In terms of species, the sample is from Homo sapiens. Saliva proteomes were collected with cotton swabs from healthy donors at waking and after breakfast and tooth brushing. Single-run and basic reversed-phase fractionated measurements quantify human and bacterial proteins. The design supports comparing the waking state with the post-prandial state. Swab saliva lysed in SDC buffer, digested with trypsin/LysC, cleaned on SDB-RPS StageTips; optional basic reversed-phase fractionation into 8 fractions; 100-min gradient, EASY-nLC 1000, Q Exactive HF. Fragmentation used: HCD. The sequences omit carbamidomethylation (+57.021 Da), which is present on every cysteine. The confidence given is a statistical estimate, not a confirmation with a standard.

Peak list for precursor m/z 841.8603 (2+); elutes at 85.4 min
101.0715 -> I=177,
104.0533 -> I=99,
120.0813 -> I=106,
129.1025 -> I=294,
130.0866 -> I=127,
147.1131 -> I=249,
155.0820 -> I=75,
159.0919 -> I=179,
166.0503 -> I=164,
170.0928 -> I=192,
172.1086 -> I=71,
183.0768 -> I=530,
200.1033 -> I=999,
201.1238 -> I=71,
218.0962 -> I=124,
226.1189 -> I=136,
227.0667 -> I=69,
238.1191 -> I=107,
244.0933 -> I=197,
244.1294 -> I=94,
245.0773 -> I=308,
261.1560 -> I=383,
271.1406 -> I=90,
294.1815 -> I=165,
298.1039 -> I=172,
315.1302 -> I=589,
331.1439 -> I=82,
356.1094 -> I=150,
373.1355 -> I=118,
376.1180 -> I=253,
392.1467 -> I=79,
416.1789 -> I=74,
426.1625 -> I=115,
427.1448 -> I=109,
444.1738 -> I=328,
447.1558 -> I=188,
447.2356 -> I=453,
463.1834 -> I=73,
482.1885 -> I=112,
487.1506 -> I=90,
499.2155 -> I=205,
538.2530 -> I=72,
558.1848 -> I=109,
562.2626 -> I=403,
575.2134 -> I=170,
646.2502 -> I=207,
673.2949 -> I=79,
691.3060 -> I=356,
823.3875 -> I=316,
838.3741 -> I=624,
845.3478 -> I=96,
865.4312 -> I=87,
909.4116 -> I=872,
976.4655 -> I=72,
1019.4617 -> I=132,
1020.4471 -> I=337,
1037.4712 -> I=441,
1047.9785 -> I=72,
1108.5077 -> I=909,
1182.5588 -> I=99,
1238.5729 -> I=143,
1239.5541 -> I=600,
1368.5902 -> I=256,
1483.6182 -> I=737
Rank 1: AQDEMAQAFEDWNK 99%
Molecular formula: C72H103N19O26S
Protein match: 6-phosphogluconate dehydrogenase, decarboxylating (PGD, P52209)
Position in protein: 212-225
Organism: Homo sapiens
Observed mass: 1681.706 Da
Order not shown by the fragments: A1-Q2
Ion assignments: 101.0715 [imm Q] | 104.0533 [imm M] | 120.0813 [imm F] | 129.1025 [y1-H2O] | 130.0866 [y1-NH3] | 147.1131 [y1] | 159.0919 [imm W] | 172.1086 [a2] | 183.0768 [b2-NH3] | 200.1033 [b2] | 227.0667 [int DE-H2O] | 244.0933 [int QD] | 244.1294 [y2-NH3] | 245.0773 [int DE] | 261.1560 [y2] | 271.1406 [int AQA] | 298.1039 [b3-NH3] | 315.1302 [b3] | 331.1439 [int MAQ] | 373.1355 [int QDE] | 376.1180 [int DEM] | 392.1467 [int FED] | 416.1789 [a4] | 426.1625 [b4-H2O] | 427.1448 [b4-NH3] | 444.1738 [b4] | 447.1558 [int DEMA] | 447.2356 [y3] | 463.1834 [int AFED] | 558.1848 [b5-NH3] | 562.2626 [y4] | 575.2134 [b5] | 646.2502 [b6] | 673.2949 [y5-H2O] | 691.3060 [y5] | 838.3741 [y6] | 845.3478 [b8] | 909.4116 [y7] | 1019.4617 [y8-H2O] | 1020.4471 [y8-NH3] | 1037.4712 [y8] | 1108.5077 [y9] | 1239.5541 [y10] | 1368.5902 [y11] | 1483.6182 [y12]